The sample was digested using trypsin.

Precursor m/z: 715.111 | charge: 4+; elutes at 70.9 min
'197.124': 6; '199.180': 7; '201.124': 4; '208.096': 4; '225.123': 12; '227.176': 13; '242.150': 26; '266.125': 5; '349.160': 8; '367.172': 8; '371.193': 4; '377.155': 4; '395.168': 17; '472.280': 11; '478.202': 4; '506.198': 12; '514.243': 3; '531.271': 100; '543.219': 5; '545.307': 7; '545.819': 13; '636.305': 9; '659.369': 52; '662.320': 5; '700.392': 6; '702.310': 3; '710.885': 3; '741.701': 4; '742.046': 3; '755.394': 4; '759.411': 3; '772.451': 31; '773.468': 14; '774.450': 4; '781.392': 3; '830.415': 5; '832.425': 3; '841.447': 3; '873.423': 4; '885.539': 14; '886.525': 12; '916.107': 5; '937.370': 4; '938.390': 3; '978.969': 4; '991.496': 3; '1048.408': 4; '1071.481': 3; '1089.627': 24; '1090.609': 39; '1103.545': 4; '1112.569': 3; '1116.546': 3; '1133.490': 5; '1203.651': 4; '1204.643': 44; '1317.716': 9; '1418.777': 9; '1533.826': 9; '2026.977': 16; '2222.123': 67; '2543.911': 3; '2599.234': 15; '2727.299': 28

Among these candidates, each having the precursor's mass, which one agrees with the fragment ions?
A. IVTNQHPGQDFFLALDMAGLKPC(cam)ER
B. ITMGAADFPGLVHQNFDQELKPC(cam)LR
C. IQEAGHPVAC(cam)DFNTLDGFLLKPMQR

Answer: C
Matches among the b and y ions: 2 for A, 0 for B and 14 for C.

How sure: confident
Peaks accounted for:
531.271,y4
2222.123,y19
659.369,y5
1204.643,y10
772.451,y6
2727.299,y24-17
242.150,b2
1089.627,y9
395.168,internal-EAGH
2599.234,y23-17
885.539,y7
227.176,internal-LL
225.123,b2-17
636.305,b6
1418.777,y12
1317.716,y11
199.180,internal-LL-28
545.307,y9(2+)
266.125,internal-AGH
543.219,internal-PVAC(cam)D
371.193,b3
832.425,b8
514.243,y4-17